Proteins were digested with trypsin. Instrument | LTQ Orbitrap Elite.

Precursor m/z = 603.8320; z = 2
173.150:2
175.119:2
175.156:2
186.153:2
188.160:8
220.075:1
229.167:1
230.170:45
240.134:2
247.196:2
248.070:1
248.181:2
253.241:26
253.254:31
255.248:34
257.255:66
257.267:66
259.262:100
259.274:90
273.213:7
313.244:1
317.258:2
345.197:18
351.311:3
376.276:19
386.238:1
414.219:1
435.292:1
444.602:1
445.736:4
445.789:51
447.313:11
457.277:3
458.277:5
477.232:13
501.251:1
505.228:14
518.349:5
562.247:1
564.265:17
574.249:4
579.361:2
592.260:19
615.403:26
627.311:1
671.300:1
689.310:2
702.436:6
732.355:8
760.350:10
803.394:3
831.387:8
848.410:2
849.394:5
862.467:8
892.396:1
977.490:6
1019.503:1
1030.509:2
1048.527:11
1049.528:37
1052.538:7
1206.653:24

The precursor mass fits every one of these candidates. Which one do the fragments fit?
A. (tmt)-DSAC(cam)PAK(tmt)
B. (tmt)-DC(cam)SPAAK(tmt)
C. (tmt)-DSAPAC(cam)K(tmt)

Answer B: (tmt)-DC(cam)SPAAK(tmt). The b and y ion matches total 6 for A, 12 for B and 4 for C.

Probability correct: 99%
Matched peaks:
m/z 230.170: tag ion
m/z 240.134: int PAA
m/z 345.197: b1
m/z 376.276: y1
m/z 447.313: y2
m/z 477.232: a2
m/z 505.228: b2
m/z 518.349: y3
m/z 564.265: a3
m/z 574.249: b3-18
m/z 592.260: b3
m/z 615.403: y4
m/z 671.300: b4-18
m/z 689.310: b4
m/z 702.436: y5
m/z 732.355: a5
m/z 760.350: b5
m/z 803.394: a6
m/z 831.387: b6
m/z 862.467: y6
m/z 1206.653: p